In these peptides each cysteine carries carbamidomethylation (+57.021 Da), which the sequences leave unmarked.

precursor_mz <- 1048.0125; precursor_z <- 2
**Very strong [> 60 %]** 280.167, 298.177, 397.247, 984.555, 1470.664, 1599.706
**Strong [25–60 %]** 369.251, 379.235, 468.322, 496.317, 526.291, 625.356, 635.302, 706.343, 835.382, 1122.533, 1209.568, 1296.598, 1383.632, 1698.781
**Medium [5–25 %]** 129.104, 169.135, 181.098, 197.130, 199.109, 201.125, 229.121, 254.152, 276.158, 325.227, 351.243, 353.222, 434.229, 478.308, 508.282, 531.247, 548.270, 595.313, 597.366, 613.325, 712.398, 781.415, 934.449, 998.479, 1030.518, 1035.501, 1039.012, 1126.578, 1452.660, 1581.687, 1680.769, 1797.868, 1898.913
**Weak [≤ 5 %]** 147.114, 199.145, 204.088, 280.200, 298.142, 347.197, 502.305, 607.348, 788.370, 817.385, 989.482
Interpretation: VPTVVESSSSSTVEASNSAEK, 99%
Modified residues: none | Molecular formula: C85H143N23O38 | Precursor mass error: +6.7 ppm | Cleavages seen: 20 of 20 | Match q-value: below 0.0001 | Species: Arabidopsis thaliana | Neutral mass: 2094.010 Da | Stretches of unproven order: none
What each peak is: y1-H2O 129.104 | y1 147.114 | a2 169.135 | int PT-H2O 181.098 | b2 197.130 | int PT 199.109 | int VV 199.145 | int TV 201.125 | int VE 229.121 | y2 276.158 | b3-H2O 280.167 | b3 298.177 | y3 347.197 | a4 369.251 | b4-H2O 379.235 | b4 397.247 | y4 434.229 | a5 468.322 | b5-H2O 478.308 | b5 496.317 | int PTVVE 526.291 | y5-NH3 531.247 | y5 548.270 | a6 597.366 | b6-H2O 607.348 | int PTVVES 613.325 | b6 625.356 | y6 635.302 | y7 706.343 | b7 712.398 | b8-H2O 781.415 | y8-H2O 817.385 | y8 835.382 | y9 934.449 | y20-H2O^2 989.482 | y20^2 998.479 | y10 1035.501 | precursor-H2O^2 1039.012 | y11 1122.533 | y12 1209.568 | y13 1296.598 | y14 1383.632 | y15-H2O 1452.660 | y15 1470.664 | y16-H2O 1581.687 | y16 1599.706 | y17-H2O 1680.769 | y17 1698.781 | y18 1797.868 | y19 1898.913

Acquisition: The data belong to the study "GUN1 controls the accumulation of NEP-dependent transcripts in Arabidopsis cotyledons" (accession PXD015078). The biological material was derived from Arabidopsis thaliana. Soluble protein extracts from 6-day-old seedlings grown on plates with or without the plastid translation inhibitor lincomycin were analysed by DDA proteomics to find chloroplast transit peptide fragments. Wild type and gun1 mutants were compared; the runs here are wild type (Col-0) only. Conditions of this sample: strain: Col-0; genotype: wild type; material: seedlings (cotyledons); treatment: lincomycin; time: 6 days after sowing; extract: soluble protein fraction. The peptides result from digestion with trypsin. Measured on Q Exactive.